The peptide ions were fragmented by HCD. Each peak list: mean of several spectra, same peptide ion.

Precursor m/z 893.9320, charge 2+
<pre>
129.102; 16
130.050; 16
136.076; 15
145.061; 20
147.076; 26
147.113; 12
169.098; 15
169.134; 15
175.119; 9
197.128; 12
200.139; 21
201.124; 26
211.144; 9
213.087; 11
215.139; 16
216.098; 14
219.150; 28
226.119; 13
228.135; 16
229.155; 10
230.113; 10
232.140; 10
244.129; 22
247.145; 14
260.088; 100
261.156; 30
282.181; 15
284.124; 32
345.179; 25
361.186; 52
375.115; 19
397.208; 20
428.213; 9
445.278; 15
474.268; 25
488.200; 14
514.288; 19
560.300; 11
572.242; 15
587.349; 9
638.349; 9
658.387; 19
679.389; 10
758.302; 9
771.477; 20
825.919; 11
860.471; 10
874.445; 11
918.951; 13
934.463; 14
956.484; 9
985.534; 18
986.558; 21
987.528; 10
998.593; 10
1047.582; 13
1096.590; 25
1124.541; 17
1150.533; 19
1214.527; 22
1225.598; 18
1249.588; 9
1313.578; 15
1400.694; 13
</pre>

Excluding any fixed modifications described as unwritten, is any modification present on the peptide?
Modified: yes (oxidation on M13).

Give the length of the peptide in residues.
15 residues.

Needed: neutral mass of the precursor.
The expression (m/z − 1.00728) × 2 evaluates to 1785.849 Da.

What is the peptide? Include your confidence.
* FVNLVDLDIADYM[+15.9949]DK [99%]

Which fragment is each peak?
{"y1-H2O": 129.102, "Imm-Y": 136.076, "y1": 147.113, "a2": 219.150, "y2-H2O": 244.129, "b2": 247.145, "y3-CH4SO": 345.179, "b3": 361.186, "b4": 474.268, "y4": 572.242, "y6": 758.302, "y10-CH4SO": 1150.533, "y10": 1214.527, "y11-CH4SO": 1249.588, "y11": 1313.578}

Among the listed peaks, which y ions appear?
y1, y4, y6, y10 and y11.

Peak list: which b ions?
b2, b3 and b4.

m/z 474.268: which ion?
m/z 474.268 corresponds to b4, i.e. the first 4 residues (FVNL), charge 1+.